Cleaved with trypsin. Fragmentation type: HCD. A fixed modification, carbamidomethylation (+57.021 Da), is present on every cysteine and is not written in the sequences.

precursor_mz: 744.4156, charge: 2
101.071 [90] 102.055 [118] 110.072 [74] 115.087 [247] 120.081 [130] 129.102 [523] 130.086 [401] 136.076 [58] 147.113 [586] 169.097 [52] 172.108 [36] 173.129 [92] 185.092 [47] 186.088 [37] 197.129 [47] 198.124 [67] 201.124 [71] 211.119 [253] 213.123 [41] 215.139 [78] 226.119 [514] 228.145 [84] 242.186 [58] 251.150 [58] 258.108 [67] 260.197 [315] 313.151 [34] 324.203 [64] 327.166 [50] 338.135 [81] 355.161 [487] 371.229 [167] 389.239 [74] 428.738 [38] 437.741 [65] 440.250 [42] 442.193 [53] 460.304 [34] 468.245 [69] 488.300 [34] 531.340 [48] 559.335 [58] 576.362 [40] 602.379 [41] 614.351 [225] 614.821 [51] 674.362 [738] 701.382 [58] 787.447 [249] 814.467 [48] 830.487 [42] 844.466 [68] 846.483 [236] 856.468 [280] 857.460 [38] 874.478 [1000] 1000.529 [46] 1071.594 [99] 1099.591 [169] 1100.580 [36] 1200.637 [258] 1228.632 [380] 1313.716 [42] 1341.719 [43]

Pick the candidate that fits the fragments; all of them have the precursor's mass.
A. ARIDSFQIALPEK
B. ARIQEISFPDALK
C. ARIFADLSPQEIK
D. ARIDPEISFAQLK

Option C, ARIFADLSPQEIK.

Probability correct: 99%
Identified fragments:
m/z 147.113: y1
m/z 260.197: y2
m/z 389.239: y3
m/z 614.351: y5
m/z 701.382: y6
m/z 814.467: y7
m/z 1000.529: y9
m/z 228.145: b2
m/z 488.300: b4
m/z 559.335: b5
m/z 674.362: b6
m/z 787.447: b7
m/z 874.478: b8
m/z 437.741: b8++
m/z 1099.591: b10
m/z 1228.632: b11
m/z 614.821: b11++
m/z 1341.719: b12
m/z 129.102: y1-H2O
m/z 130.086: y1-NH3
m/z 242.186: y2-H2O
m/z 371.229: y3-H2O
m/z 211.119: b2-NH3
m/z 324.203: b3-NH3
m/z 856.468: b8-H2O
m/z 857.460: b8-NH3
m/z 428.738: b8-H2O++
m/z 460.304: a4
m/z 531.340: a5
m/z 846.483: a8
m/z 1071.594: a10
m/z 1200.637: a11
m/z 1313.716: a12
m/z 173.129: LS-CO internal
m/z 185.092: SP internal
m/z 198.124: PQ-CO internal
m/z 201.124: LS internal
m/z 226.119: PQ internal
m/z 258.108: QE internal
m/z 313.151: SPQ internal
m/z 355.161: PQE internal
m/z 442.193: SPQE internal
m/z 468.245: PQEI internal
m/z 101.071: immonium Q
m/z 102.055: immonium E
m/z 120.081: immonium F